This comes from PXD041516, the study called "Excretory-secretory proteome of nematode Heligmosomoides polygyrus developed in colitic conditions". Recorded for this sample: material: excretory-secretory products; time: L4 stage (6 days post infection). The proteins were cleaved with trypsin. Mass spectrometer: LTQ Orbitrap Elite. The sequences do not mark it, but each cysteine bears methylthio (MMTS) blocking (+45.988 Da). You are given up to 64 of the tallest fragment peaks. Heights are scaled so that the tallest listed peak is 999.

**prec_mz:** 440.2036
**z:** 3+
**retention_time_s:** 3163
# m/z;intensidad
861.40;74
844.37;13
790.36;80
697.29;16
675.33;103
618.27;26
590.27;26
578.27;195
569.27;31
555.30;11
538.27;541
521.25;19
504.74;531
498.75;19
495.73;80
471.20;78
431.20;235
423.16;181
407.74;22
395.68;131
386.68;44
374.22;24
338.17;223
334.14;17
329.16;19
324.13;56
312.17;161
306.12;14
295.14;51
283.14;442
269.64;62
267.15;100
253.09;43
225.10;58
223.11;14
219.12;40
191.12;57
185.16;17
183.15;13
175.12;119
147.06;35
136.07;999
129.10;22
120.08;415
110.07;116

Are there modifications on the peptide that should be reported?
Yes, record deamidation on N5.

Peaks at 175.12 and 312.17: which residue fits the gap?
The observed gap, 137.05, agrees with the residue mass of histidine (H), 137.06.

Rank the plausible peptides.
YFFAN(deam)HPEHR
Conf.: near certain, 99%

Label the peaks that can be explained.
mz,ion
175.12,y1+
312.17,y2+
538.27,y4+
269.64,y4++
675.33,y5+
338.17,y5++
790.36,y6+
395.68,y6++
861.40,y7+
431.20,y7++
504.74,y8++
578.27,y9++
521.25,y4-NH3+
329.16,y5-H2O++
386.68,y6-H2O++
844.37,y7-NH3+
495.73,y8-H2O++
569.27,y9-H2O++
283.14,a2+
225.10,int(N(deam)H-CO)
253.09,int(N(deam)H)
267.15,int(FF-CO)
295.14,int(FF)
324.13,int(AN(deam)H)
334.14,int(FAN(deam))
471.20,int(FAN(deam)H)
110.07,H immonium
120.08,F immonium
136.07,Y immonium

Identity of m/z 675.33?
m/z: 675.33 | Ion: y5+ | Description: the last 5 residues (HPEHR), charge 1+

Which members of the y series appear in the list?
y1, y2, y4, y5, y6, y7, y8 and y9.